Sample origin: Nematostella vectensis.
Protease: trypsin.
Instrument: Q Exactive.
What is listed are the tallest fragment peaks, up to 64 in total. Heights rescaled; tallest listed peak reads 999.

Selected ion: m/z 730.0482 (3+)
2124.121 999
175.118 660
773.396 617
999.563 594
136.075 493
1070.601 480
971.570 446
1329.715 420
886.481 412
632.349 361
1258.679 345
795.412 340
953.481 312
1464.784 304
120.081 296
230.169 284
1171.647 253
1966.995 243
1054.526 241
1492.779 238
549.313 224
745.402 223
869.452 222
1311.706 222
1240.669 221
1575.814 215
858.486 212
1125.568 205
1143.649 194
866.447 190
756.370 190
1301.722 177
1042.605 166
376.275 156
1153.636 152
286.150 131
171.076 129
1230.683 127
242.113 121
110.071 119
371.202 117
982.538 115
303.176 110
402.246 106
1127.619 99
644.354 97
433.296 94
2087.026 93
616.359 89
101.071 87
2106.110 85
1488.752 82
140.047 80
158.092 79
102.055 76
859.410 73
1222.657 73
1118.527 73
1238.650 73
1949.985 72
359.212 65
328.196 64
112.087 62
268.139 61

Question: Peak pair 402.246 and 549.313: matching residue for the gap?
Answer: Here the gap is 147.067, a match for phenylalanine (F) with its residue mass of 147.068.

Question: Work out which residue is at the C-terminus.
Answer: R = arginine.

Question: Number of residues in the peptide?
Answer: 16 residues long.

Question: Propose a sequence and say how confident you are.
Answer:
* [TMT6plex]-EREELLATSAYM[Oxidation]FVQR, 99%

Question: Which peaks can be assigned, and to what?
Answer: 175.118 -> y1, 303.176 -> y2, 402.246 -> y3, 549.313 -> y4, 859.410 -> y6, 1118.527 -> y9, 359.212 -> b1, 644.354 -> b3, 773.396 -> b4, 886.481 -> b5, 999.563 -> b6, 1070.601 -> b7, 1171.647 -> b8, 1258.679 -> b9, 1329.715 -> b10, 1492.779 -> b11, 158.092 -> y1-NH3, 286.150 -> y2-NH3, 632.349 -> y5-CH4SO, 795.412 -> y6-CH4SO, 866.447 -> y7-CH4SO, 953.481 -> y8-CH4SO, 1054.526 -> y9-CH4SO, 1125.568 -> y10-CH4SO, 1238.650 -> y11-CH4SO, 756.370 -> b4-NH3, 869.452 -> b5-NH3, 982.538 -> b6-NH3, 1153.636 -> b8-H2O, 1240.669 -> b9-H2O, 1311.706 -> b10-H2O, 1575.814 -> b12-CH4SO, 616.359 -> a3, 745.402 -> a4, 858.486 -> a5, 971.570 -> a6, 1042.605 -> a7, 1143.649 -> a8, 1230.683 -> a9, 1301.722 -> a10, 1464.784 -> a11, 101.071 -> imm. Q, 102.055 -> imm. E, 112.087 -> imm. R-NH3, 120.081 -> imm. F, 136.075 -> imm. Y, 230.169 -> whole tag